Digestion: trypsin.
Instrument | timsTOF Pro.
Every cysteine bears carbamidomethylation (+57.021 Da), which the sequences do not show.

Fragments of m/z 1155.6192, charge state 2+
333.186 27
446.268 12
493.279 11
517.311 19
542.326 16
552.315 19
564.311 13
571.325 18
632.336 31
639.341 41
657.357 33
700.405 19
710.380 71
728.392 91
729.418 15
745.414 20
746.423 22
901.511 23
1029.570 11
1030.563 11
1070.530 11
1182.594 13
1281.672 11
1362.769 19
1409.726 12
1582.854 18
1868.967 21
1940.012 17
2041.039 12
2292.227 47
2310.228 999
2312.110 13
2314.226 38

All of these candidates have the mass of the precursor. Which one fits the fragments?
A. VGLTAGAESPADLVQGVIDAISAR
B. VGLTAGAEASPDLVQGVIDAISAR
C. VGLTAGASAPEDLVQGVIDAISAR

(C)
Count the b and y ions that match: 13 for A, 13 for B and 16 for C.

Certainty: 99%
Ion assignments: y3 at 333.186 | y4 at 446.268 | y5 at 517.311 | b7-H2O at 552.315 | y6 at 632.336 | b8-H2O at 639.341 | b8 at 657.357 | b9-H2O at 710.380 | b9 at 728.392 | y7 at 745.414 | y9 at 901.511 | y10 at 1029.570 | b13 at 1182.594 | b14 at 1281.672 | b15 at 1409.726 | y15 at 1582.854 | y19 at 1868.967 | y20 at 1940.012 | y21 at 2041.039 | precursor at 2310.228